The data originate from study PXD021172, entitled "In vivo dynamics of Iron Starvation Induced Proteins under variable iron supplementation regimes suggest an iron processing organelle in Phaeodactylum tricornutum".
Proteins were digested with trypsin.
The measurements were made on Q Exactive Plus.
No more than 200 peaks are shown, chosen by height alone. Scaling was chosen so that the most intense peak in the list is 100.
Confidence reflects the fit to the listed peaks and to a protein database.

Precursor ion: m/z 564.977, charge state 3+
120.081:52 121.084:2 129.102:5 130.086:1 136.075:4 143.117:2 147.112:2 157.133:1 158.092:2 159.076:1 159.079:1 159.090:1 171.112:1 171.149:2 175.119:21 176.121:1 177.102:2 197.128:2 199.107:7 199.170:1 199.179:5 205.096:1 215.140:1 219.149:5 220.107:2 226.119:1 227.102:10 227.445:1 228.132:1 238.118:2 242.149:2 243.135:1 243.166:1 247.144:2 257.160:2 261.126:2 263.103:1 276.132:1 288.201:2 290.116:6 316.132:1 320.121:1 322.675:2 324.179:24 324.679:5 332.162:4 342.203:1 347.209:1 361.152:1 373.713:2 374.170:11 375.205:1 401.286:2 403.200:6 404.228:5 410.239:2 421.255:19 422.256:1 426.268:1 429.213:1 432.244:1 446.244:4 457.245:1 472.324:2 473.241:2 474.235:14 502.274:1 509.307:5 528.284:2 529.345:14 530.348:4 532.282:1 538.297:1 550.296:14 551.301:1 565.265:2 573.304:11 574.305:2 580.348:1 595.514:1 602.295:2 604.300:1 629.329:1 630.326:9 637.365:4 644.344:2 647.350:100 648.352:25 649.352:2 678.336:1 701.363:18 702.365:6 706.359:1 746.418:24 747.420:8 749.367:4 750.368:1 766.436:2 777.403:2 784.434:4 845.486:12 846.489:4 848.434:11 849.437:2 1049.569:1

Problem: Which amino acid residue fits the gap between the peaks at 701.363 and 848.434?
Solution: The spacing of 147.071 matches phenylalanine (F), whose residue mass is 147.068.

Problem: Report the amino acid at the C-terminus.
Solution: R, that is, arginine.

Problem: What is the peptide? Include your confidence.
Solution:
1) AAM(ox)LAVAGFVVPEFVR, high

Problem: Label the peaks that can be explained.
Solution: F immonium 120.081 | F immonium iso1 121.084 | AV-CO internal 143.117 | y1-NH3 158.092 | AV internal 171.112 | y1 175.119 | y1 iso1 176.121 | GF-CO internal 177.102 | VP internal 197.128 | PE-CO internal 199.107 | GF internal 205.096 | FV-CO internal 219.149 | b3-CH4SO 226.119 | PE internal 227.102 | VAG internal 228.132 | AVA internal 242.149 | FV internal 247.144 | y2-NH3 257.160 | M(ox)L internal 261.126 | AGF internal 276.132 | b3 290.116 | y5++ 324.179 | y5++ iso1 324.679 | AM(ox)L internal 332.162 | y6++ 373.713 | PEF internal 374.170 | a4 375.205 | b4 403.200 | y3-NH3 404.228 | b5-CH4SO 410.239 | y3 421.255 | y3 iso1 422.256 | a5 446.244 | VPEF internal 473.241 | b5 474.235 | b6-CH4SO 509.307 | y4-H2O 532.282 | y4 550.296 | y4 iso1 551.301 | b6 573.304 | b6 iso1 574.305 | b7-CH4SO 580.348 | y5-NH3 630.326 | b8-CH4SO 637.365 | b7 644.344 | y5 647.350 | y5 iso1 648.352 | y5 iso2 649.352 | b8 701.363 | b8 iso1 702.365 | y6 746.418 | y6 iso1 747.420 | b9-CH4SO 784.434 | y7 845.486 | y7 iso1 846.489 | b9 848.434 | b9 iso1 849.437 | y9 1049.569

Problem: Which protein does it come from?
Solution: Uncharacterized protein (PTTT1_LOCUS15981, A0A8J9SJA6), residues 19 to 34.

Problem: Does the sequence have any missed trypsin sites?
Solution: No missed cleavages.

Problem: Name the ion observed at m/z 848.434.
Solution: The annotation at m/z 848.434 is b9, which stands for the first 9 residues (AAMLAVAGF), charge 1+.

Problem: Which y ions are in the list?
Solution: y1, y3, y4, y5, y6, y7 and y9.